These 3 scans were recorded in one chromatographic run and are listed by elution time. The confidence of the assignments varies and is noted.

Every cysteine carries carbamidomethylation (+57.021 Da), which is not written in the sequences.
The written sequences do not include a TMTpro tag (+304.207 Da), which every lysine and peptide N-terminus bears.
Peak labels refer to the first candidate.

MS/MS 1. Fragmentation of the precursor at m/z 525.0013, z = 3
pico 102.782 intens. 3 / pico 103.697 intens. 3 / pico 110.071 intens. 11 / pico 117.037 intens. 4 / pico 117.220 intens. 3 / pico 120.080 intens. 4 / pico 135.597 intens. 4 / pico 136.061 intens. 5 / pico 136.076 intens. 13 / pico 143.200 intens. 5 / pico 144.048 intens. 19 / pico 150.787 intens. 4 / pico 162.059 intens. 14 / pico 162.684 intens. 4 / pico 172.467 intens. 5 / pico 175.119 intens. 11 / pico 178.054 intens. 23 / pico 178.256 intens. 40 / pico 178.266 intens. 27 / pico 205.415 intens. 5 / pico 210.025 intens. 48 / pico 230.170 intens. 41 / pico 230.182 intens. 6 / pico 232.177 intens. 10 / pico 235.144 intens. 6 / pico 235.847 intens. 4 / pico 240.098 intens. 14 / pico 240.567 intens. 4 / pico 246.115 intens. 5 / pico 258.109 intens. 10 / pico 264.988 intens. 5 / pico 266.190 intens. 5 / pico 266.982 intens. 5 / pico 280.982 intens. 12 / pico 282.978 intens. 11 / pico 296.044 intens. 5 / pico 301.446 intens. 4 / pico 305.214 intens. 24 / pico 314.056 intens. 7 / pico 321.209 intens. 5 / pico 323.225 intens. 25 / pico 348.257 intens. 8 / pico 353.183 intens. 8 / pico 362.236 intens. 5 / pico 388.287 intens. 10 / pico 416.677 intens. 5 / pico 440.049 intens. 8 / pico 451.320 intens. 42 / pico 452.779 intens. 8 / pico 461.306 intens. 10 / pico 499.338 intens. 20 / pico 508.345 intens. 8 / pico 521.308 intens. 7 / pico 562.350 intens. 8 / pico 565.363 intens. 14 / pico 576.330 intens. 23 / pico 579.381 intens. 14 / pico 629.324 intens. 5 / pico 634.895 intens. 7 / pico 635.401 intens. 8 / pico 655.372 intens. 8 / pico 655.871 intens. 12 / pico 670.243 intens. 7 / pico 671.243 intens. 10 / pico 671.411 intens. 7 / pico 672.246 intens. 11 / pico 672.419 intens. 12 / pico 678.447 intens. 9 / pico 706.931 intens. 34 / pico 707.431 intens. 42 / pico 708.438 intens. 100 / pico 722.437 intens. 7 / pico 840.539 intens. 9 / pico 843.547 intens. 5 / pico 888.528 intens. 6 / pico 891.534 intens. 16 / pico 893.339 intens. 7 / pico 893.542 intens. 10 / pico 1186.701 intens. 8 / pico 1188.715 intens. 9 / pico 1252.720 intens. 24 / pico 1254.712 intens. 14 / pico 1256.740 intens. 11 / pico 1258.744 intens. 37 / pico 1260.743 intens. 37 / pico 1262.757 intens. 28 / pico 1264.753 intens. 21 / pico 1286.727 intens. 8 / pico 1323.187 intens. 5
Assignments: y1 at 451.320; cleaved tag at 305.214; b3 at 576.330; y4 2+ at 499.338; y3 at 565.363; b2 at 461.306; y2 at 508.345; b1 at 362.236
Assignment: GVDKGGK
How sure: probable
Runners-up: none found
Theoretical neutral mass: 1571.9817 Da
Precursor error: +0.3 ppm
Matched intensity: 12%

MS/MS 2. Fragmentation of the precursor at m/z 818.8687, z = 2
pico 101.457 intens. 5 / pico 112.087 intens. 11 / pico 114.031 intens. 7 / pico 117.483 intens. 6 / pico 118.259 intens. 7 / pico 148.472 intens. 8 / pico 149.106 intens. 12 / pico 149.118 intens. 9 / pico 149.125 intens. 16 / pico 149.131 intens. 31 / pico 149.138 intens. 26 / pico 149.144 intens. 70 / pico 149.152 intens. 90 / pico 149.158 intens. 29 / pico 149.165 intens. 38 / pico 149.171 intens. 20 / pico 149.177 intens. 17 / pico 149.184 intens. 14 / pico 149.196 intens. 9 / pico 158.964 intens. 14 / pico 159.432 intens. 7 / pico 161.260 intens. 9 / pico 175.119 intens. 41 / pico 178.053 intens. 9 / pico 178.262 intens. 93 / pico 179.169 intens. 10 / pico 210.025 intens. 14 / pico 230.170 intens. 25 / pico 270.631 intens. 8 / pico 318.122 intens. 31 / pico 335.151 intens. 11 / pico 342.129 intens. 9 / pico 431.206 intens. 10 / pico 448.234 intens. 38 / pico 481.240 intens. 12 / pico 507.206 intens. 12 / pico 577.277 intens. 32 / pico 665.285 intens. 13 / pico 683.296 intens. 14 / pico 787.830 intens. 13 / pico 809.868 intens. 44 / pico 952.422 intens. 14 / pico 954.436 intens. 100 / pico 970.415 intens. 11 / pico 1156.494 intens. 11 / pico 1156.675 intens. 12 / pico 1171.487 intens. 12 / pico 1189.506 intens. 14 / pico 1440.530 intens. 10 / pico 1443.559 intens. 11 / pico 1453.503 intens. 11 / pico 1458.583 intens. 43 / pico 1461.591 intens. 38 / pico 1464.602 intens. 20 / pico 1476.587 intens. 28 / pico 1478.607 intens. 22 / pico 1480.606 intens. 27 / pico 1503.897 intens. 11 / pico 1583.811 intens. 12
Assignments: no assignments
Assignment: unknown

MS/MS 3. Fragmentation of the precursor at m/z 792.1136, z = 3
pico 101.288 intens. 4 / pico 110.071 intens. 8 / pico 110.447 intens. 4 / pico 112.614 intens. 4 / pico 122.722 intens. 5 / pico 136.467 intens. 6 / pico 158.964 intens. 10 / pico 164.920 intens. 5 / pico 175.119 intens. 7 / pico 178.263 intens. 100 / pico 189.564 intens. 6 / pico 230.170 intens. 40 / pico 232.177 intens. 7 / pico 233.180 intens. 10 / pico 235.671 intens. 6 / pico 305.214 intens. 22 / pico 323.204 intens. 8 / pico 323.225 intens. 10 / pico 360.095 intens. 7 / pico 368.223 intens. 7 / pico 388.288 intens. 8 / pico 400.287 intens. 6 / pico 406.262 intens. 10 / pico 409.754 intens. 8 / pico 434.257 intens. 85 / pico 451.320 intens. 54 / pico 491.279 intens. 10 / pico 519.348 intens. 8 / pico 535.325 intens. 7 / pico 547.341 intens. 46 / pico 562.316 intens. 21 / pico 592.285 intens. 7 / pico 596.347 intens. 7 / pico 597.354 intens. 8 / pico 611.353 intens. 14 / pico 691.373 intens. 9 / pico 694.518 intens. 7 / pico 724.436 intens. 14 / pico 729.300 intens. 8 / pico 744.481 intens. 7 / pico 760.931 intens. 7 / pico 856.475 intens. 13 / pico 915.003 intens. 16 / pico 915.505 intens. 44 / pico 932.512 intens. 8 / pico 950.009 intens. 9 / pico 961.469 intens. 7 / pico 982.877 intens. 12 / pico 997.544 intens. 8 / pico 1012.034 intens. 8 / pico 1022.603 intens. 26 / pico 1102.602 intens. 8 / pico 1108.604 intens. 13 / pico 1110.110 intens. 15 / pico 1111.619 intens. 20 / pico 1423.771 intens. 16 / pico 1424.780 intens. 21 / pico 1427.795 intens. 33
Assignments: no assignments
Assignment: no confident match

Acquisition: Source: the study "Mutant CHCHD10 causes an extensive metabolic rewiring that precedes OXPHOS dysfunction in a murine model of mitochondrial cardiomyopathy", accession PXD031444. The sample is from Mus musculus. Sample conditions: material: heart. Proteolysis was carried out with trypsin. Acquisition details: instrument Orbitrap Fusion Lumos, fragmentation HCD.